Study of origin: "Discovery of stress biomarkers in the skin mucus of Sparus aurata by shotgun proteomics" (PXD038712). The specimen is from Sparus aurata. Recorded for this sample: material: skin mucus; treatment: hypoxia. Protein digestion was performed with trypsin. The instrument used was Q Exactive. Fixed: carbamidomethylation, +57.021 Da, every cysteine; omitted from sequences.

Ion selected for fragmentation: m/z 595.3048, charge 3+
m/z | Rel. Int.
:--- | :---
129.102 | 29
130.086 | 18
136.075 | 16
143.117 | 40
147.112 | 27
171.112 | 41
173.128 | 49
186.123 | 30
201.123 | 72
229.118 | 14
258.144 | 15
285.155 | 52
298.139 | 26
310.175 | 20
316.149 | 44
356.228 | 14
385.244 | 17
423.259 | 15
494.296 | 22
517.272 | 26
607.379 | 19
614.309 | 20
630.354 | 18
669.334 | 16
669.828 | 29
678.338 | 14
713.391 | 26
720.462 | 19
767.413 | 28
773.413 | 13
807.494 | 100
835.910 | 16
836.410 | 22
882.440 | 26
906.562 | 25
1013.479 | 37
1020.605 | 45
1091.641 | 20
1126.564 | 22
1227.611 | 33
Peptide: LSDIQTLMDHLNQQK, 99%
Formula: C75H126N22O26S
Monoisotopic mass: 1782.8934 Da
Share of listed intensity explained: 53%
Bonds covered: 12 of 14
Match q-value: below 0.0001
From protein: Desmoplakin (DSP, A0A671Y523)
Measured neutral mass: 1782.893 Da
Annotated peaks: 129.10 y1-H2O, 130.09 y1-NH3, 147.11 y1, 173.13 a2, 201.12 b2, 229.12 int. DI, 258.14 y2-NH3, 298.14 b3-H2O, 316.15 b3, 517.27 y4, 614.31 y10²⁺, 630.35 y5, 669.33 y11-H2O²⁺, 669.83 y11-NH3²⁺, 678.34 y11²⁺, 767.41 y6, 835.91 y14²⁺, 836.41 y14²⁺ iso1, 882.44 y7, 1013.48 y8, 1126.56 y9, 1227.61 y10
Further peaks fit a co-eluting peptide: VANVSLLALYK, charge 2, m/z 595.86; its peaks: 171.11 b2, 285.16 b3, 310.18 y2, 423.26 y3, 494.30 y4, 607.38 y5, 720.46 y6, 807.49 y7, 906.56 y8, 1020.61 y9, 1091.64 y10